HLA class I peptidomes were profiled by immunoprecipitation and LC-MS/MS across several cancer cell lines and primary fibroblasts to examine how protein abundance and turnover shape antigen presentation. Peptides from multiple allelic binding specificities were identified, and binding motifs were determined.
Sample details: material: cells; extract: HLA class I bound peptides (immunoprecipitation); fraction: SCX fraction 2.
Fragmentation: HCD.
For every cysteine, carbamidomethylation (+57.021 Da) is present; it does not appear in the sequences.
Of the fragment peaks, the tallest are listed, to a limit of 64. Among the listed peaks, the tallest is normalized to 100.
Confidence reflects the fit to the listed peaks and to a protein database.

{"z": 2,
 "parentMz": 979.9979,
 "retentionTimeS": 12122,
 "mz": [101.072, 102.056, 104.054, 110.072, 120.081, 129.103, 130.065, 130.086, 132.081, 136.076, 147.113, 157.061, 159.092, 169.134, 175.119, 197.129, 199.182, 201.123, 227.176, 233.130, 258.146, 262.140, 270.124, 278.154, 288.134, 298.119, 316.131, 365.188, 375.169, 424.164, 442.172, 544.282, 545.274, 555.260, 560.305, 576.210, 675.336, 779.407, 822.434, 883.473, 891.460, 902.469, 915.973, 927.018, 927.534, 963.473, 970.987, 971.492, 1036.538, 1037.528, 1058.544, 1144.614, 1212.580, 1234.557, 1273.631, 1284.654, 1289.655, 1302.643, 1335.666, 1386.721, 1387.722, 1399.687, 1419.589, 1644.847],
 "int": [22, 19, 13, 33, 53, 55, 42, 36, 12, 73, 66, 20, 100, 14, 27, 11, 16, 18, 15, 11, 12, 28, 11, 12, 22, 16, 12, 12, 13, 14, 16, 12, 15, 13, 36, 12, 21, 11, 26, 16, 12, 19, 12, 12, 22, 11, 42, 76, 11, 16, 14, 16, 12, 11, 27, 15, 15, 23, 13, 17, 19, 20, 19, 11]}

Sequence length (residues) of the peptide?
Its length is 17 residues.

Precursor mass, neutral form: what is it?
That works out to 1957.981 Da: (m/z − 1.00728) × 2.

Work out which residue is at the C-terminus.
That is lysine (K).

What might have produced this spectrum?
- EWSGLLEELARN(+0.98)GQIDK	0.99

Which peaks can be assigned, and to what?
147.11 is y(1) +K; 262.14 is y(2) +D; 560.31 is y(5) +GQI; 675.34 is y(6) +N(+0.98); 902.47 is y(8) +AR; 1273.63 is y(11) +EEL; 1386.72 is y(12) +L; 822.43 is y(15)^2 +SGL; 316.13 is b(2) +EW; 1284.65 is b(11); 1399.69 is b(12) +N(+0.98); 129.10 is y(1)-H2O; 130.09 is y(1)-NH3; 298.12 is b(2)-H2O; 442.17 is b(4)-H2O; 555.26 is b(5)-H2O; 102.06 is a(1); 288.13 is a(2); 375.17 is a(3); 970.99 is parent-H2O^2; 971.49 is parent-NH3^2; 199.18 is int LL-CO; 227.18 is int LL; 258.15 is int SGL; 101.07 is imm. Q; 159.09 is imm. W; 1387.72 is y(12) M+1

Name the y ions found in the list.
y1, y2, y5, y6, y8, y11, y12 and y15.